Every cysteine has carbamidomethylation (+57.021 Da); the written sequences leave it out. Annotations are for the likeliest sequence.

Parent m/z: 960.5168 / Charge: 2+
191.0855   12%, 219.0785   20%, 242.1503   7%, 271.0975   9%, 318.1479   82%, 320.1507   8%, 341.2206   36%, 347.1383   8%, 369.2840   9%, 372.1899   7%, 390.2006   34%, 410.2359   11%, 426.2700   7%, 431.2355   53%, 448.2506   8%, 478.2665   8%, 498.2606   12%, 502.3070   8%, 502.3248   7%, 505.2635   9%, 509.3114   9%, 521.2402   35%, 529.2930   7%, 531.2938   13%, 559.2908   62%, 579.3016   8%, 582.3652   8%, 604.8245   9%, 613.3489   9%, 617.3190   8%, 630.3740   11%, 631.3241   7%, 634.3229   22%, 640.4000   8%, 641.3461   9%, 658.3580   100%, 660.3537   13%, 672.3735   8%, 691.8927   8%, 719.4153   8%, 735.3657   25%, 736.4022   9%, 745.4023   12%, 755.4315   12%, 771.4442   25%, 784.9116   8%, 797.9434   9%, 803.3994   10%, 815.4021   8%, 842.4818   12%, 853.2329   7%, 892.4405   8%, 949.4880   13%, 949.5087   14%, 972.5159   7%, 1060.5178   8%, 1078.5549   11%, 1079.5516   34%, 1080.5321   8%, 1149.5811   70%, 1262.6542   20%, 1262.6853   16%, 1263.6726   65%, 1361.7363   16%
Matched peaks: b6 at 658.3580, b3 at 318.1479, y10 at 1149.5811, b5 at 559.2908, b4 at 431.2355, internal VLQ at 341.2206, y4 at 521.2402, y3 at 390.2006, y6 at 735.3657, b7 at 771.4442, y5 at 634.3229, y11 at 1262.6542, b2 at 219.0785, y12 at 1361.7363, y8 at 949.5087, a5 at 531.2938, y13++ at 745.4023, b8 at 842.4818, a2 at 191.0855, y9 at 1078.5549, y13-H2O++ at 736.4022, y12-H2O++ at 672.3735, internal LQ at 242.1503, y3-H2O at 372.1899
Putative peptide: SMVLQVLAETLTLMNEK [0.99]
Formula: C83H146N20O27S2
Calculated monoisotopic mass: 1919.0108 Da
Precursor error: +4.3 ppm
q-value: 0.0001
Order not fixed by the main ion series: S1-M2, T10-L11, N15-K17

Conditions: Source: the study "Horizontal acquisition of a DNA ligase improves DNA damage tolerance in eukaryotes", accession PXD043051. The biological source of the sample is Adineta vaga. Sample details: material: whole animal soluble protein extract. Protein digestion was performed with trypsin. Instrument: timsTOF Pro.